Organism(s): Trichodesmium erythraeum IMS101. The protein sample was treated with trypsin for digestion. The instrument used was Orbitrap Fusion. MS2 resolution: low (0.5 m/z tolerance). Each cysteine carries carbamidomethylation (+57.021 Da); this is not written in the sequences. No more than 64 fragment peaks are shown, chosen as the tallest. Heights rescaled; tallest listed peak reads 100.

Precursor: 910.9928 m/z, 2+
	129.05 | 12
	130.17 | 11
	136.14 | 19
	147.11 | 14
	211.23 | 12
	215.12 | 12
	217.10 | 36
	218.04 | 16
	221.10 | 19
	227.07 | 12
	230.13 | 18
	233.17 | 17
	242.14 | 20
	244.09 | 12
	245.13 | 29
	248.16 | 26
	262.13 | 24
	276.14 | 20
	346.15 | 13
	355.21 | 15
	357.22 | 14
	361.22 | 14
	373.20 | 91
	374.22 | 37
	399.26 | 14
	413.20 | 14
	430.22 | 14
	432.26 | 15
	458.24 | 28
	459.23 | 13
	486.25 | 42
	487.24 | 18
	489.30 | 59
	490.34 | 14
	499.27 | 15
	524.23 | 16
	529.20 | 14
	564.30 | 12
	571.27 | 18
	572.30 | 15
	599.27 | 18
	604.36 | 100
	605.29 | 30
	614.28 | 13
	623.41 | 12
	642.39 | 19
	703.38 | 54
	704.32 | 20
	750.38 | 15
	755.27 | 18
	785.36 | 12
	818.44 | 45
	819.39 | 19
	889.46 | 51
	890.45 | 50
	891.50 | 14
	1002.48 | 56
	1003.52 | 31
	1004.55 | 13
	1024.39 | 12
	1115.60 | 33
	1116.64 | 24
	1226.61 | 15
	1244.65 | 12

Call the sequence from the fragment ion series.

In neutral form, the 2+ precursor at m/z 910.9928 has a mass of 1819.971 Da.

Take water plus a proton (19.018) as the start and read the y series from the C-terminus:
y1 147.11: +128.09 = K/Q
y2 248.16: +101.05 = T
y3 361.22: +113.06 = L/I
y4 432.26: +71.04 = A
y5 489.30: +57.04 = G
y6 604.36: +115.06 = D
y7 703.38: +99.02 = V
y8 818.44: +115.06 = D
y9 889.46: +71.02 = A
y10 1002.48: +113.02 = L/I
y11 1115.60: +113.12 = L/I
From the final y ion to the full peptide (MH+): 705.38 = an unresolved gap

Here is the b series, read from the N-terminus and starting from a proton (1.007):
b2 221.10: +220.09 = a gap that may be G + Y (this step gives no order)
b 819.39: +598.29 = an unresolved gap

From b 221.10, y 1115.60 and the neutral mass: 485.29 = an unresolved gap

That gives [220.09][485.29]LLADVDGALT(K/Q); these steps do not settle the rest. Each L may be isoleucine.

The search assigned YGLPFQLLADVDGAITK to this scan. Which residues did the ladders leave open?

- YG: calculated 220.085, observed 220.09
- LPFQ: calculated 485.264, observed 485.29
Total: 1819.972 Da calculated, 1819.971 Da from the precursor.

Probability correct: 99%
Interpreted peaks: y1-H2O 129.05 | y1 147.11 | b2 221.10 | y2-H2O 230.13 | y2 248.16 | y3 361.22 | b4-H2O 413.20 | y4 432.26 | y5 489.30 | y5 M+1 490.34 | y6 604.36 | y6 M+1 605.29 | y7 703.38 | y7 M+1 704.32 | y8 818.44 | b7 819.39 | y9 889.46 | y10 1002.48 | y11 1115.60 | y11 M+1 1116.64 | y12-NH3 1226.61